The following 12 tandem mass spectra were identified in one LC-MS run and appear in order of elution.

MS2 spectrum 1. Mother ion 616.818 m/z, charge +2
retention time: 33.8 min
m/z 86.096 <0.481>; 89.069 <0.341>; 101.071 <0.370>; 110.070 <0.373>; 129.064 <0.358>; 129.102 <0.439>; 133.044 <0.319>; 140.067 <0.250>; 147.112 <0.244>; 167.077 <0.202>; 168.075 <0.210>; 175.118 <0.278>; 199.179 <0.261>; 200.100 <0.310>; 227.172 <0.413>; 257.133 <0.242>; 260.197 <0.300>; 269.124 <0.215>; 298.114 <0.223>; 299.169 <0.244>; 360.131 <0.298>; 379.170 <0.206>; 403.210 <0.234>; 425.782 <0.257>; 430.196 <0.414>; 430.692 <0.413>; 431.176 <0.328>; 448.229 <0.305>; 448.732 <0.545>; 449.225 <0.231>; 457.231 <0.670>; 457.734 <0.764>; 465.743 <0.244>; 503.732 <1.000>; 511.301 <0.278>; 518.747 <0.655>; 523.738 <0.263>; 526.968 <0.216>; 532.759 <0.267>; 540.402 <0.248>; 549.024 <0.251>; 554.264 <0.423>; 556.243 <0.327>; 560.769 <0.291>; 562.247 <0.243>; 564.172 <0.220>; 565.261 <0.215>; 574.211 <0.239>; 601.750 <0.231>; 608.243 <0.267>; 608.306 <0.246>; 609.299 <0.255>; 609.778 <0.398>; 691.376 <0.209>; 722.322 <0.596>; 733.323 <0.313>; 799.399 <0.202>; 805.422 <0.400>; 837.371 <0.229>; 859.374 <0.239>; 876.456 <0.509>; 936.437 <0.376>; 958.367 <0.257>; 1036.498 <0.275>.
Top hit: ILFHGNSGTMR (confidence 90%)
Observed mass: 1231.621 Da
Ions assigned: y1 (175.118), y7 (722.322), y8 (859.374), y8++ (430.196), y9++ (503.732), b2 (227.172), b4 (511.301), a2 (199.179), prec-NH3++ (608.306), imm L/I (86.096), imm H (110.070)

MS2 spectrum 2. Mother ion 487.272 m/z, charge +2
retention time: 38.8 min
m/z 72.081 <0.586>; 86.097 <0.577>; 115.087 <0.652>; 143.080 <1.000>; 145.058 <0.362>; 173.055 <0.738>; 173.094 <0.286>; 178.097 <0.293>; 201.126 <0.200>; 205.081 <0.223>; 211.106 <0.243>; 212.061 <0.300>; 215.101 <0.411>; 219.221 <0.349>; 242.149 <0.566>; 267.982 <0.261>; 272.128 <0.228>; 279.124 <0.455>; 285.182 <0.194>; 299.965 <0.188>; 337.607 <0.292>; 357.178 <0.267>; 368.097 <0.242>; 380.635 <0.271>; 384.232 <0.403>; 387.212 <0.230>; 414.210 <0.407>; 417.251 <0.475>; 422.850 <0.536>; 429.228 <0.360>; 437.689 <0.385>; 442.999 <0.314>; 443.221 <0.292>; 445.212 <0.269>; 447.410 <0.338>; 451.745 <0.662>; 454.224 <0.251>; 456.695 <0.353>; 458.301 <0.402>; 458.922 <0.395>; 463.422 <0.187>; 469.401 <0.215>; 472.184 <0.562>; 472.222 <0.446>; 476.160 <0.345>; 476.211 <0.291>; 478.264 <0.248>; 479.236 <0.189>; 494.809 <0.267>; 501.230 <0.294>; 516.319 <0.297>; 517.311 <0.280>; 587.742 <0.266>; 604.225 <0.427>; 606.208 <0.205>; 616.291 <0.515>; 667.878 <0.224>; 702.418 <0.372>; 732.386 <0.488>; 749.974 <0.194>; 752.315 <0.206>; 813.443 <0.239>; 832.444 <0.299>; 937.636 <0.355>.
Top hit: AAVDTVLER (confidence 98%)
Observed mass: 972.529 Da
Ions assigned: y3 (417.251), y4 (516.319), y6 (732.386), y8++ (451.745), b2 (143.080), b3 (242.149), b4 (357.178), y7-H2O (813.443), a2 (115.087), prec-H2O++ (478.264), imm V (72.081), imm L/I (86.097)

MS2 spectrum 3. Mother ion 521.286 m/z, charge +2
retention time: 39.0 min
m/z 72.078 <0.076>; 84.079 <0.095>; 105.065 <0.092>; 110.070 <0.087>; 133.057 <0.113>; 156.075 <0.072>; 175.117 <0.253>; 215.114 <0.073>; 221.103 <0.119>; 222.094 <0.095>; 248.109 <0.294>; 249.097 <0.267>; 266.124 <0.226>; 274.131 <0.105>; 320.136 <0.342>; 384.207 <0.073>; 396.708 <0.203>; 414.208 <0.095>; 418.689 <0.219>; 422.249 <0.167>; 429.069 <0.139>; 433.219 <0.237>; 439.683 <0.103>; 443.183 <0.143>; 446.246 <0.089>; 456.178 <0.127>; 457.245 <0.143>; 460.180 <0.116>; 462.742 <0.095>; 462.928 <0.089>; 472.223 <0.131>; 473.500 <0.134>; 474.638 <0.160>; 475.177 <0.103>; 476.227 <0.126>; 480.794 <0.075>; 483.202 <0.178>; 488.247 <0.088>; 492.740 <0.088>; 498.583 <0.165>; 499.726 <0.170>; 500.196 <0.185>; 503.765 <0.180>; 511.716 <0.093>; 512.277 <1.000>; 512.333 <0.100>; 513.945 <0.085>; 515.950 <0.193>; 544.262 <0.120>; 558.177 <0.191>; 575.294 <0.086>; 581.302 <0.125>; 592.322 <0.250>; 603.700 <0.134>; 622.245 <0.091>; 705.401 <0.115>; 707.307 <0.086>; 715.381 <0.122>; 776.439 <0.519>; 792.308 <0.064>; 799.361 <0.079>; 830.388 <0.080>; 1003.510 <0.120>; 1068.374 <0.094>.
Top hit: QHALFNVGR (confidence 99%)
Observed mass: 1040.557 Da
Ions assigned: y1 (175.117), y5 (592.322), y6 (705.401), y7 (776.439), y8++ (457.245), b2 (266.124), y2-NH3 (215.114), y5-NH3 (575.294), b2-NH3 (249.097), b3-NH3 (320.136), b4-NH3 (433.219), b7-H2O++ (396.708), prec-H2O++ (512.277), imm V (72.078), imm H (110.070)

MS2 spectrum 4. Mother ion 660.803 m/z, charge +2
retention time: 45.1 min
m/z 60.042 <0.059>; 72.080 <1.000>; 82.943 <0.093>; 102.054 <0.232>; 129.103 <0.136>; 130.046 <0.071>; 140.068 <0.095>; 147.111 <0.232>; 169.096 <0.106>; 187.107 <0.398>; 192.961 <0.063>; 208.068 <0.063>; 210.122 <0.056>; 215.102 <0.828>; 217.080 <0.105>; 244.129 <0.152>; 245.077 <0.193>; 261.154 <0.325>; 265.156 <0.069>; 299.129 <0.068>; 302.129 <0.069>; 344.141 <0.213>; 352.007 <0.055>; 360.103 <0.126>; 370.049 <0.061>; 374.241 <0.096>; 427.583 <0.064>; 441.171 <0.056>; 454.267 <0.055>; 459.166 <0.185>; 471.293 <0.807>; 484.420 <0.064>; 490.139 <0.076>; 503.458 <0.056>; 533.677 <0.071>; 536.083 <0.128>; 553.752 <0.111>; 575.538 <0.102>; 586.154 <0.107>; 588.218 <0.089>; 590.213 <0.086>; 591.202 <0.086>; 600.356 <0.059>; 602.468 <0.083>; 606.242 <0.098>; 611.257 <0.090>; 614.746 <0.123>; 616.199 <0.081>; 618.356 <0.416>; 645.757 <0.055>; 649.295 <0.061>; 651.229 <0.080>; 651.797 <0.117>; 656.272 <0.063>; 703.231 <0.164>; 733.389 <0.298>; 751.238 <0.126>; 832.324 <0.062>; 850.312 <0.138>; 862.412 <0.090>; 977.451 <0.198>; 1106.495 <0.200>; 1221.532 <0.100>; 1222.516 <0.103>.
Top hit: VDEDEDFPLNK (confidence 99%)
Observed mass: 1319.591 Da
Ions assigned: y1 (147.111), y2 (261.154), y3 (374.241), y4 (471.293), y5 (618.356), y6 (733.389), y8 (977.451), y9 (1106.495), y9++ (553.752), y10 (1221.532), y10++ (611.257), b2 (215.102), b3 (344.141), b4 (459.166), b5 (588.218), b6 (703.231), b7 (850.312), y1-H2O (129.103), y2-NH3 (244.129), y4-NH3 (454.267), a2 (187.107), prec-H2O++ (651.797), internal-DE-CO (217.080), internal-DE (245.077), internal-DED (360.103), imm V (72.080), imm E (102.054)

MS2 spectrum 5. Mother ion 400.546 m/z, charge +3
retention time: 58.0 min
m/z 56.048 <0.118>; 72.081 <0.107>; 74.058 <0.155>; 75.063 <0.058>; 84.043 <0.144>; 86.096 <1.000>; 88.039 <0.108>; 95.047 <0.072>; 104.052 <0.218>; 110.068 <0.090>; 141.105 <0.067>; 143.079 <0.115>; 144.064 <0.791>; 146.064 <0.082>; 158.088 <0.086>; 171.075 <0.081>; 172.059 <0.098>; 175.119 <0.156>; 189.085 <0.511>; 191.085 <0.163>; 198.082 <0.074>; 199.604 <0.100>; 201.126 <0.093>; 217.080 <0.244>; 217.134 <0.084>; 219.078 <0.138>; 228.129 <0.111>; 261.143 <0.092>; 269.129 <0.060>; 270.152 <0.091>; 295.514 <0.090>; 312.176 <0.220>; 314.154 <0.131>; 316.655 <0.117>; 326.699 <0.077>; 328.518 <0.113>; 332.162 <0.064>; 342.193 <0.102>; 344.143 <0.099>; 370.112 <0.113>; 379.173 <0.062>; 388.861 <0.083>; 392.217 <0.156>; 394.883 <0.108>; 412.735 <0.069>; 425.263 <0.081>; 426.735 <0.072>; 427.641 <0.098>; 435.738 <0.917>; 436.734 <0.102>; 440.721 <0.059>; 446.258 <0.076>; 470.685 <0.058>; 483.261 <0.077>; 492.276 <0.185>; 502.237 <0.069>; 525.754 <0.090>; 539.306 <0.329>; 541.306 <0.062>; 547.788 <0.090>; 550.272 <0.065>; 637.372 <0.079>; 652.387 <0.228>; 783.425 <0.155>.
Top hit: DTLSMLNIHR (confidence 99%)
Observed mass: 1198.616 Da
Ions assigned: y1 (175.119), y2 (312.176), y3 (425.263), y4 (539.306), y4++ (270.152), y5 (652.387), y5++ (326.699), y6 (783.425), y6++ (392.217), y7++ (435.738), y8++ (492.276), y8+++ (328.518), b2 (217.080), y7-H2O++ (426.735), a1 (88.039), a2 (189.085), internal-SM-CO (191.085), internal-SM (219.078), internal-LSM-H2O (314.154), internal-LSM (332.162), imm L/I (86.096), imm M (104.052)

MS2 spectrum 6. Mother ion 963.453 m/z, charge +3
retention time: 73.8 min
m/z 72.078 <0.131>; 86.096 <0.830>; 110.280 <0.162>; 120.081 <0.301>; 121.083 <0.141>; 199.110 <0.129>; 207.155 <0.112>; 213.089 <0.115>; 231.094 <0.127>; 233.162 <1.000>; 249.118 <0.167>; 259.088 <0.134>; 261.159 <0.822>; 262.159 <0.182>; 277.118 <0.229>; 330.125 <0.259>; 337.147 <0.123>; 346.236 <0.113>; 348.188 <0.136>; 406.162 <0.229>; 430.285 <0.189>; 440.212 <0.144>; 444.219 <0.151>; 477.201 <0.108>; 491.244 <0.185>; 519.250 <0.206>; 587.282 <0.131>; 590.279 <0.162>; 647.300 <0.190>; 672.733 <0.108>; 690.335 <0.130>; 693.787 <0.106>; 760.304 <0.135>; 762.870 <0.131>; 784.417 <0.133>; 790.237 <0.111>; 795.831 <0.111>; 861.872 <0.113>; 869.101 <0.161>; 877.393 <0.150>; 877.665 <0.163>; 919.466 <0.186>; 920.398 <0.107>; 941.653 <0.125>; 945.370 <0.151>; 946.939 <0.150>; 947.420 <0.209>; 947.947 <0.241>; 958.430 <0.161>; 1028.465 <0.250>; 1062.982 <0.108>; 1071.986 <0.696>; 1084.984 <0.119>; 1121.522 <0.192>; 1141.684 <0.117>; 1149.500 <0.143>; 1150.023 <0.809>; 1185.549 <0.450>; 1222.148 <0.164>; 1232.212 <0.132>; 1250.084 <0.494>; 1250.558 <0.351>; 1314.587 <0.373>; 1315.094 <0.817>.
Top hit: IFEEAGVSYGILYEDEQNDGNDVRR (confidence 90%)
Observed mass: 2887.337 Da
Ions assigned: y3 (430.285), y14++ (861.872), y16++ (946.939), y17++ (1028.465), y18++ (1071.986), y19++ (1121.522), y20++ (1150.023), y21++ (1185.549), y22++ (1250.084), y23++ (1314.587), b2 (261.159), b4 (519.250), b5 (590.279), b6 (647.300), y18-H2O++ (1062.982), a2 (233.162), internal-FE (277.118), internal-FEE (406.162), imm V (72.078), imm L/I (86.096), imm F (120.081), y23++ iso1 (1315.094)

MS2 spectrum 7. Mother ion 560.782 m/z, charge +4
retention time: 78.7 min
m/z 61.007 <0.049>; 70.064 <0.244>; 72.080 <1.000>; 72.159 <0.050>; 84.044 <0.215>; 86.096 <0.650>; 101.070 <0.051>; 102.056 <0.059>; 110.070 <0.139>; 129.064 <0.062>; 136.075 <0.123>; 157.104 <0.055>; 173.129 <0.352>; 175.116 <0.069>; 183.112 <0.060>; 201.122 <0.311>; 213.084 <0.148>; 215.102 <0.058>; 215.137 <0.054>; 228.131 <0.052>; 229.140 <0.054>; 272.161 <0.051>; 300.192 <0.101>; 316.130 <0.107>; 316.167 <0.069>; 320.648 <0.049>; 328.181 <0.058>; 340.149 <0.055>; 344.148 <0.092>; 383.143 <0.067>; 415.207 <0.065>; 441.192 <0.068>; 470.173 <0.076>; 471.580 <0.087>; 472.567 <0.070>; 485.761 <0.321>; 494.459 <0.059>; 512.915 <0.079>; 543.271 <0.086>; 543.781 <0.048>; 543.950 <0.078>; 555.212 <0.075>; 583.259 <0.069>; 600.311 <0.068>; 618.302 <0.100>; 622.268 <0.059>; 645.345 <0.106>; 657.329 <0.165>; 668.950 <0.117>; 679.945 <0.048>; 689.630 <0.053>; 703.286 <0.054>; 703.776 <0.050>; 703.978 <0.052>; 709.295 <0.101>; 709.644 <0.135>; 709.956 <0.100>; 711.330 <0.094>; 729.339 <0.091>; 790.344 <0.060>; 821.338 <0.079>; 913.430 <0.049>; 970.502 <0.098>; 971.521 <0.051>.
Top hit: TVVDGEQVVDLDPDIGYLHR (confidence 90%)
Observed mass: 2239.099 Da
Ions assigned: y1 (175.116), y5 (645.345), y8 (970.502), y8++ (485.761), y9++ (543.271), y11++ (657.329), y12+++ (471.580), b2 (201.122), b3 (300.192), b7 (729.339), b2-H2O (183.112), b7-H2O (711.330), a2 (173.129), internal-VD (215.102), imm P (70.064), imm V (72.080), imm E-H2O (84.044), imm L/I (86.096), imm Q (101.070), imm E (102.056), imm H (110.070), imm Y (136.075)

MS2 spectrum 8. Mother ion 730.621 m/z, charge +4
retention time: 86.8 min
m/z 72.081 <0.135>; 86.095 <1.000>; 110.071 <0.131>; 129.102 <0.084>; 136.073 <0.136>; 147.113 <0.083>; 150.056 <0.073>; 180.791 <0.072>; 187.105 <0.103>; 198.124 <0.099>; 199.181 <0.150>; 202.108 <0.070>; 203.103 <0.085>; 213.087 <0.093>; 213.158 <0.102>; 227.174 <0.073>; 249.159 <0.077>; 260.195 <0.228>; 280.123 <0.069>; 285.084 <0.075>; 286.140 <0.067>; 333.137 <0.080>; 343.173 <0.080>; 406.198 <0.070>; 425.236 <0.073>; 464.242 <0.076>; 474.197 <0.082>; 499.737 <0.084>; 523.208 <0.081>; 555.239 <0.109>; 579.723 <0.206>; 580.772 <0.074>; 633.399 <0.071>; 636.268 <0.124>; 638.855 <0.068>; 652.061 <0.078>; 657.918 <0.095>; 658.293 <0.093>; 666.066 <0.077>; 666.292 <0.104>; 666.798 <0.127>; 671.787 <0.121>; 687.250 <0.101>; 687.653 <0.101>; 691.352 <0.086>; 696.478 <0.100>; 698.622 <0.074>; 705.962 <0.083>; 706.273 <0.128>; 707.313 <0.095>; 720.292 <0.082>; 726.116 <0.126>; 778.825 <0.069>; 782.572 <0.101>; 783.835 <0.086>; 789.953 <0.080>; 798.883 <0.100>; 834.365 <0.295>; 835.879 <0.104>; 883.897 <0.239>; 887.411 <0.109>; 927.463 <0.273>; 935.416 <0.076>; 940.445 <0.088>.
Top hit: EDAFRGDHDDIAPDLVIIPNHGFDLK (confidence 90%)
Observed mass: 2918.455 Da
Ions assigned: y1 (147.113), y2 (260.195), y8 (927.463), y8++ (464.242), b10++ (579.723), b11++ (636.268), b12++ (671.787), b15++ (834.365), b16++ (883.897), b17++ (940.445), b24+++ (887.411), y1-H2O (129.102), b6-H2O (658.293), prec-H2O++++ (726.116), internal-II-CO (199.181), internal-PD (213.087), internal-LV (213.158), internal-II (227.174), internal-PDLV (425.236), imm V (72.081), imm L/I (86.095), imm H (110.071)

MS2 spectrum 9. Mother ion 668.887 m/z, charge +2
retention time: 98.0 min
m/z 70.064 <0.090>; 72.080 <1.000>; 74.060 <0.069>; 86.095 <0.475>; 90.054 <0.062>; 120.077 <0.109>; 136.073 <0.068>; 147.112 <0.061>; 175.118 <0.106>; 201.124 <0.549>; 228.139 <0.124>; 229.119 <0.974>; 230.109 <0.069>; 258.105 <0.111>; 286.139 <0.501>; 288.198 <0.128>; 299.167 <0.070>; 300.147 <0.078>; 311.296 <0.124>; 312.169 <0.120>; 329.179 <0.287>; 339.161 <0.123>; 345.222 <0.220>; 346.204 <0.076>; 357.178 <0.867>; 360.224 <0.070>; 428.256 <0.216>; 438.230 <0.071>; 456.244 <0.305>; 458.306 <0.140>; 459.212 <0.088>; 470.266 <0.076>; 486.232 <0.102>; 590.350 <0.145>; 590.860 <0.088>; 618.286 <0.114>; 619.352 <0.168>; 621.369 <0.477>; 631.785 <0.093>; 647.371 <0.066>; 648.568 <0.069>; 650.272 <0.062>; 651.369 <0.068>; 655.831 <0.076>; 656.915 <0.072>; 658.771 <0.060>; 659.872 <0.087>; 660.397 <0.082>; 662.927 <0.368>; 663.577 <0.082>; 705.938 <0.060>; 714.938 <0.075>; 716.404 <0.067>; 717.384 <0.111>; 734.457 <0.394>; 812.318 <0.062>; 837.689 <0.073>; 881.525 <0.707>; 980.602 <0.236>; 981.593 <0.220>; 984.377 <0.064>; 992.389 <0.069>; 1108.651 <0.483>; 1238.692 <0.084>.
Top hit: VEGAVFLYLGLR (confidence 99%)
Observed mass: 1335.759 Da
Ions assigned: y1 (175.118), y2 (288.198), y3 (345.222), y4 (458.306), y5 (621.369), y6 (734.457), y7 (881.525), y8 (980.602), y10 (1108.651), y11++ (619.352), b2 (229.119), b3 (286.139), b4 (357.178), b5 (456.244), b7 (716.404), b4-H2O (339.161), b5-H2O (438.230), a2 (201.124), a4 (329.179), prec-H2O++ (659.872), imm V (72.080), imm L/I (86.095), imm Y (136.073)

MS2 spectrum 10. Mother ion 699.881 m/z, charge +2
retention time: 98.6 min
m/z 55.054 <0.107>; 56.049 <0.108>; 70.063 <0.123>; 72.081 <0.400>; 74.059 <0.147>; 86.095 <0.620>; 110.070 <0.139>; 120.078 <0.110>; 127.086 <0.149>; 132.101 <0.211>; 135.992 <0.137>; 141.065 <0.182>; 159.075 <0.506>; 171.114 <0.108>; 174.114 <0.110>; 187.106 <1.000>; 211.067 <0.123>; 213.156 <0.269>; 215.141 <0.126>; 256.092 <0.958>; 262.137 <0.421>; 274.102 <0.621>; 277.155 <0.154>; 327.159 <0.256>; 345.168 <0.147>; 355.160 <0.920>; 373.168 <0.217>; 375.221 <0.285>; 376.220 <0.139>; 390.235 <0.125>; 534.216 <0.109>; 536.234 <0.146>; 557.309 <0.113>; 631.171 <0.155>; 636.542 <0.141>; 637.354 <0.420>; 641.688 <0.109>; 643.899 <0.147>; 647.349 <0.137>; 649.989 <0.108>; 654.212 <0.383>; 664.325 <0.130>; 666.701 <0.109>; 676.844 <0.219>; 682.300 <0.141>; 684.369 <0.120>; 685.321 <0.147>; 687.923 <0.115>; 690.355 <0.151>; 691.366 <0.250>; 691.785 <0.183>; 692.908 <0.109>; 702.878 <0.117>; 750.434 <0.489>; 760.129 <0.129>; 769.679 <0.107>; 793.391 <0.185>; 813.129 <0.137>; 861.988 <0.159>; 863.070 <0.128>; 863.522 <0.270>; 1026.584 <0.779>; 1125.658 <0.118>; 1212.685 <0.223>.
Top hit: DASVYLLYVLDK (confidence 99%)
Observed mass: 1397.747 Da
Ions assigned: y2 (262.137), y3 (375.221), y5 (637.354), y6 (750.434), y7 (863.522), y8 (1026.584), y9 (1125.658), y10 (1212.685), b3 (274.102), b4 (373.168), b5 (536.234), b3-H2O (256.092), b4-H2O (355.160), a2 (159.075), prec-NH3++ (691.366), internal-SV (187.106), internal-YL (277.155), internal-VYL (376.220), internal-YLL (390.235), imm V (72.081), imm L/I (86.095)

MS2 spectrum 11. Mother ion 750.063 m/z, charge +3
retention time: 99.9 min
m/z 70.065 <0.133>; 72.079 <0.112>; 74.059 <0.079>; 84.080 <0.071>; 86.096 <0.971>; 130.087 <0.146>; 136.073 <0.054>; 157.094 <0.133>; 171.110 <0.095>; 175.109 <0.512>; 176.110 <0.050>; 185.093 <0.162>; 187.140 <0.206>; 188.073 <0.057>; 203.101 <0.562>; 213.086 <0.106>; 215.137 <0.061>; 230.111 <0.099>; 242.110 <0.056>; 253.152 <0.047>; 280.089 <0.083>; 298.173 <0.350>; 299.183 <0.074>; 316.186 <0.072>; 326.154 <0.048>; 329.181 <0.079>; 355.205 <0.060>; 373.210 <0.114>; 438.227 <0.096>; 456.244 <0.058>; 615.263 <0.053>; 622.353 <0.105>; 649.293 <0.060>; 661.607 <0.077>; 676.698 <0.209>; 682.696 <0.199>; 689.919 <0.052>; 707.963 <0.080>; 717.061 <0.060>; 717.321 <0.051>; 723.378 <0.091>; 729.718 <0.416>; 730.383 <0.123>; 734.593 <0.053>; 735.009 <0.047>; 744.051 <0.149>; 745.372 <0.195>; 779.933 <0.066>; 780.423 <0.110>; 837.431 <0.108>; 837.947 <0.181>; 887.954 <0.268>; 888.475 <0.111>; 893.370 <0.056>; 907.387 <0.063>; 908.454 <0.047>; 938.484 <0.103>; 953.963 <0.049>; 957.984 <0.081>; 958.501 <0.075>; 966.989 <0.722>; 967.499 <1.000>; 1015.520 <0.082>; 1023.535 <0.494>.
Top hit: TTIGTTDVSEVRDELETLIR (confidence 90%)
Observed mass: 2247.167 Da
Ions assigned: y10++ (622.353), y12++ (730.383), y13++ (779.933), y14++ (837.431), y15++ (887.954), y16++ (938.484), y17++ (966.989), y18++ (1023.535), y18+++ (682.696), b2 (203.101), b3 (316.186), b4 (373.210), y17-H2O++ (957.984), y17-NH3++ (958.501), b2-H2O (185.093), b3-H2O (298.173), b5-H2O (456.244), a1 (74.059), a2 (175.109), prec-H2O+++ (744.051), internal-TI (215.137), imm V (72.079), imm L/I (86.096), a2 iso1 (176.110), y17++ iso1 (967.499)

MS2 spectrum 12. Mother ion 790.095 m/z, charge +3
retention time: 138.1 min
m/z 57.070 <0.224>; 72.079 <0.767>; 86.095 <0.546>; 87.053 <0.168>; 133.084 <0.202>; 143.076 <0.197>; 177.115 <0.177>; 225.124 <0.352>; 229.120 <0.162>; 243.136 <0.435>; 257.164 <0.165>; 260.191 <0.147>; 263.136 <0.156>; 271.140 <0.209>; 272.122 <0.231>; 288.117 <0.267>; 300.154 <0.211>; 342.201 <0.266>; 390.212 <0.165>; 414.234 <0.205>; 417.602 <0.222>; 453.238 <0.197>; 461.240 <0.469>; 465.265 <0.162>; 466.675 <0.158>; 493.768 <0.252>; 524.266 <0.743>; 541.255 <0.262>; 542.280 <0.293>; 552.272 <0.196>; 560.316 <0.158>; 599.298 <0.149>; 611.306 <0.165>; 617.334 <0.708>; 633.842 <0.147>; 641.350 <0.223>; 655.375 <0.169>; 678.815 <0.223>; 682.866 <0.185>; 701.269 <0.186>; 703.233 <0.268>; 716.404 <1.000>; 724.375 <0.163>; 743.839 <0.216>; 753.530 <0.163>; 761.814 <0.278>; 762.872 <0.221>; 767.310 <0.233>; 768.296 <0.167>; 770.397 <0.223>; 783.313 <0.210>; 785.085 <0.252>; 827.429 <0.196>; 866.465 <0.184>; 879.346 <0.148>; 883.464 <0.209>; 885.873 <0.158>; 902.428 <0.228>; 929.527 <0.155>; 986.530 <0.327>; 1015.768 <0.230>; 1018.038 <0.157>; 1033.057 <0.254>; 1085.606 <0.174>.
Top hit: ELDLAIDLLDTAVGNVVGVAQSR (confidence 99%)
Observed mass: 2367.263 Da
Ions assigned: y3 (390.212), y4 (461.240), y5 (560.316), y6 (617.334), y7 (716.404), y9 (929.527), y9++ (465.265), y10 (986.530), y10++ (493.768), y11 (1085.606), b2 (243.136), b5 (542.280), b6 (655.375), b7 (770.397), b8 (883.464), b2-H2O (225.124), b4-H2O (453.238), b5-H2O (524.266), internal-LD (229.120), internal-VGN (271.140), internal-DTA (288.117), internal-DLA (300.154), internal-LDL (342.201), imm V (72.079), imm L/I (86.095)

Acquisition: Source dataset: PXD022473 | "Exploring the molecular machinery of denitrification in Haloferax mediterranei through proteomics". Sample origin: Haloferax mediterranei ATCC 33500. The sample: strain: R-4 (ATCC 33500); material: membrane fraction (detergent micelles); genotype: wild type; treatment: anaerobic with 50 mM nitrate (denitrifying); time: 6 days anaerobic incubation; medium: 20% salt water with 0.5% yeast extract; extract: Triton X-100 solubilised membrane proteins; method: reversed-phase peptide LC, positive ESI QTOF, Auto MS/MS. Proteolysis: trypsin. Fragmented using CID.